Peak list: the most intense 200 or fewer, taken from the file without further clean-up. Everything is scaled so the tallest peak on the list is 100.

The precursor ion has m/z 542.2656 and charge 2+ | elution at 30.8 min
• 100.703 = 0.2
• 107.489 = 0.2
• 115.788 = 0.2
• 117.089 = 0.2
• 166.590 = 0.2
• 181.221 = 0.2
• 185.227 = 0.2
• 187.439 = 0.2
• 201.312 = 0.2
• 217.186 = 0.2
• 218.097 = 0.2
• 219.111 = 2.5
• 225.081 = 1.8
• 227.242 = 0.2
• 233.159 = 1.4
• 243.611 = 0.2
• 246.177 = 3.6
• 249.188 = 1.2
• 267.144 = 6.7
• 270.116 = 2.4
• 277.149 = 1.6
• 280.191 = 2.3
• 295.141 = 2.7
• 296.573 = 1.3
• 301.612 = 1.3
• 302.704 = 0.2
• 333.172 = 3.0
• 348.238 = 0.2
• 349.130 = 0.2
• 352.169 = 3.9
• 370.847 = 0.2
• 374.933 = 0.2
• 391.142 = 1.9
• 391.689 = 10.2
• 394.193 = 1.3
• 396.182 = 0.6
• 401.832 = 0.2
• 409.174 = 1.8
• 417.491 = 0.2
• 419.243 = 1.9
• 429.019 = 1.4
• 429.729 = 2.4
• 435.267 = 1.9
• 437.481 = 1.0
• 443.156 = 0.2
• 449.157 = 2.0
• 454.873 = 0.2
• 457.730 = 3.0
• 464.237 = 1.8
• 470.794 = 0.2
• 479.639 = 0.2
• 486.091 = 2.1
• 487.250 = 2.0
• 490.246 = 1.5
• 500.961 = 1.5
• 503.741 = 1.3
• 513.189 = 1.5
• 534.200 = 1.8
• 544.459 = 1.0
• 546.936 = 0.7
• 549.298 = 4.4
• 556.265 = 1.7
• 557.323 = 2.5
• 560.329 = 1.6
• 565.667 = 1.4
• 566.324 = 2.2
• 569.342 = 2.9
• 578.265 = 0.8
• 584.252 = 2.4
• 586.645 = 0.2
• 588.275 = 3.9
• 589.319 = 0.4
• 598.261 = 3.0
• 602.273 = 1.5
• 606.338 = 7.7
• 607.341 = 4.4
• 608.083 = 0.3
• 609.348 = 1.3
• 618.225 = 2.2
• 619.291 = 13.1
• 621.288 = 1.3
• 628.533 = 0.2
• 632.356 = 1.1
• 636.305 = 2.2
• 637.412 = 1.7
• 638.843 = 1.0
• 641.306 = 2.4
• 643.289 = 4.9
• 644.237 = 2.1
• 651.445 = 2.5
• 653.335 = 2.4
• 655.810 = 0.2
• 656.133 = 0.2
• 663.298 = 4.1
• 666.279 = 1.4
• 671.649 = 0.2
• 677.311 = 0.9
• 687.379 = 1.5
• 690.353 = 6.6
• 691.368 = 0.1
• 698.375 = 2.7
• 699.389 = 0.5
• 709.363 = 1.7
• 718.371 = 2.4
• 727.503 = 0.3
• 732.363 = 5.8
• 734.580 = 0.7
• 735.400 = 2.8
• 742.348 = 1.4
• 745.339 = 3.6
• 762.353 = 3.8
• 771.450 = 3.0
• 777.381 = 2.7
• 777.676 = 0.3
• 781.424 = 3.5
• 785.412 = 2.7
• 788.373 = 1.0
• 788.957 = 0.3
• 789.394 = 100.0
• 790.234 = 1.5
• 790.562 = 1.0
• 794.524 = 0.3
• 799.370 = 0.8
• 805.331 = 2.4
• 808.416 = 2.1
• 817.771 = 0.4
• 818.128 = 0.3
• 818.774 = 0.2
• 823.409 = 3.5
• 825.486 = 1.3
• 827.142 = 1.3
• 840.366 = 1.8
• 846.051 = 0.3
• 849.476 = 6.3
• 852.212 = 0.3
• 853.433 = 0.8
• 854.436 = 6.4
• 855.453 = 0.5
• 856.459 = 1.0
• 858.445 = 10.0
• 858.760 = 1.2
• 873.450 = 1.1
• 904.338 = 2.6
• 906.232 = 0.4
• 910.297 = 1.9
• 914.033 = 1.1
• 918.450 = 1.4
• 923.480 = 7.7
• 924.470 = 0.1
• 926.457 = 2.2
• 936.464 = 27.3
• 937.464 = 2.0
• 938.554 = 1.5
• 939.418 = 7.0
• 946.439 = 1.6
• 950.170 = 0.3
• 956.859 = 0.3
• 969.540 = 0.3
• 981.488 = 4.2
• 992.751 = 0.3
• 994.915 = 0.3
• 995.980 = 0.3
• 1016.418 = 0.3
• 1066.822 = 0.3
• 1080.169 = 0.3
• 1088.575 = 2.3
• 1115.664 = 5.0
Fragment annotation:
mz,ion
246.18,y2+
490.25,y4+
619.29,y5+
732.36,y6+
789.39,y7+
936.46,y8+
295.14,b2+
352.17,b3+
602.27,y5-NH3+
918.45,y8-H2O+
267.14,a2+
937.46,y8+ 13C
Ranking:
- FFGLEEDVK, firm
Elemental formula: C51H74N10O16
Monoisotopic mass: 1082.5284 Da
Mass error: -10.9 ppm
Intensity explained: 39%
Bonds covered: 6 of 8
Taxon: Periconia digitata
Observed mass: 1082.517 Da

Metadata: Species: Periconia digitata. Cleavage enzyme: trypsin. Acquisition was done on timsTOF Pro.